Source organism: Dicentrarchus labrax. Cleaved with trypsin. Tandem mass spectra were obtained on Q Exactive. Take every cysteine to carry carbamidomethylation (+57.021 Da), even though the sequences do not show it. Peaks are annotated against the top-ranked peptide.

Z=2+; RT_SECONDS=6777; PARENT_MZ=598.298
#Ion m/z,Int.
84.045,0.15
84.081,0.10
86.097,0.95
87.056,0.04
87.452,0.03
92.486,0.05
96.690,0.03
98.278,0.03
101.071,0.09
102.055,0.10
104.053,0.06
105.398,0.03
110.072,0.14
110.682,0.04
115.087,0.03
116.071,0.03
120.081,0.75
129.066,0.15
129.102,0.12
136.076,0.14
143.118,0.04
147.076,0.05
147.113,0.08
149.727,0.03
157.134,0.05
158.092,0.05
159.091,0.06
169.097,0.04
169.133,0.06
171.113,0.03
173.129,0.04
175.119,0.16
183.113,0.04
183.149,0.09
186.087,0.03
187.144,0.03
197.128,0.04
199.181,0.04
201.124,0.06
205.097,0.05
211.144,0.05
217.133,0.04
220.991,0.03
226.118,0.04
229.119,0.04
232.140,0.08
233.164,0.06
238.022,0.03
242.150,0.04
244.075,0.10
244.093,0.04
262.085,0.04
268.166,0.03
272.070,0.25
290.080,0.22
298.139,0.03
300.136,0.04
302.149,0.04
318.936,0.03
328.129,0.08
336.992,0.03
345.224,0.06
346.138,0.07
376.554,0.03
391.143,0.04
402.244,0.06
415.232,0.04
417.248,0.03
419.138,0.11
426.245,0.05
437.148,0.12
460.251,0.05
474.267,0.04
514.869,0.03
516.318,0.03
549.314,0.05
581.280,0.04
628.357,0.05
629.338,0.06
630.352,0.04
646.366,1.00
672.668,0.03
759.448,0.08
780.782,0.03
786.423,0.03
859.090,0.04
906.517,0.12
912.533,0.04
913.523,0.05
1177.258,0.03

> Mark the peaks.
175.119: y1
232.140: y2
345.224: y3
402.244: y4
549.314: y5
646.366: y6
759.448: y7
906.517: y8
290.080: b2
437.148: b3
158.092: y1-NH3
629.338: y6-NH3
272.070: b2-H2O
419.138: b3-H2O
102.055: a1
262.085: a2
143.118: internal GI-CO
171.113: internal GI
183.149: internal IP-CO
205.097: internal FG
211.144: internal IP
302.149: internal PFG
415.232: internal IPFG
84.045: E-H2O immonium
86.097: L/I immonium
120.081: F immonium

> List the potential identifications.
ECFIPFGIGR, probability 99%

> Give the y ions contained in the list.
y1, y2, y3, y4, y5, y6, y7 and y8.

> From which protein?
Cytochrome P450 2U1 (cyp2u1, A0A8C4ESN2), residues 462 to 471.

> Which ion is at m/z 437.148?
m/z: 437.148 | Ion: b3 | Description: the first 3 residues (ECF), charge 1+